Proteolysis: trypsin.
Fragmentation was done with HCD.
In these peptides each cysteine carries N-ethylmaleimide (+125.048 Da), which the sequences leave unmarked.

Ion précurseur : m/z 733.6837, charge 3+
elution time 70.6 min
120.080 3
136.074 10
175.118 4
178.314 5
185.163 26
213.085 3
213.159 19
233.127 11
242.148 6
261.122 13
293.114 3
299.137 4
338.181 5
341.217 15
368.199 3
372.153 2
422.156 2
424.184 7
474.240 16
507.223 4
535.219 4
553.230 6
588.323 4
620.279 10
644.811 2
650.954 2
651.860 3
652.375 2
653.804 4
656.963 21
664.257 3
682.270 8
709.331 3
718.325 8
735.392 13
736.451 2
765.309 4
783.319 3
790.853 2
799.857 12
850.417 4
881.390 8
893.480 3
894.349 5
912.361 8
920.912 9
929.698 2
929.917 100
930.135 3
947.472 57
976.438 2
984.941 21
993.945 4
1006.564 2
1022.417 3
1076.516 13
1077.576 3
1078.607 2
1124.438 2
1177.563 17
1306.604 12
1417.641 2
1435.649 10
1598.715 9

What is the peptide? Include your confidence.
VLQPYYEETEPDFLHYR
Reliability: almost certain, 99%

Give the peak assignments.
| m/z | ion |
|---|---|
| 120.080 | Imm-F |
| 136.074 | Imm-Y |
| 175.118 | y1 |
| 185.163 | a2 |
| 213.085 | internal PD |
| 213.159 | b2 |
| 233.127 | internal PY-CO |
| 242.148 | internal LQ |
| 261.122 | internal PY |
| 293.114 | internal YE |
| 338.181 | y2 |
| 341.217 | b3 |
| 368.199 | y5²⁺ |
| 422.156 | internal YEE |
| 424.184 | internal PYY |
| 474.240 | y7²⁺ |
| 553.230 | internal PYYE |
| 588.323 | y4 |
| 620.279 | y14³⁺ |
| 653.804 | y10²⁺ |
| 682.270 | internal PYYEE |
| 718.325 | y11²⁺ |
| 735.392 | y5 |
| 783.319 | internal PYYEET |
| 790.853 | y12-H2O²⁺ |
| 799.857 | y12²⁺ |
| 850.417 | y6 |
| 881.390 | y13²⁺ |
| 920.912 | y14-H2O²⁺ |
| 929.917 | y14²⁺ |
| 947.472 | y7 |
| 984.941 | y15-H2O²⁺ |
| 993.945 | y15²⁺ |
| 1076.516 | y8 |
| 1177.563 | y9 |
| 1306.604 | y10 |
| 1417.641 | y11-H2O |
| 1435.649 | y11 |
| 1598.715 | y12 |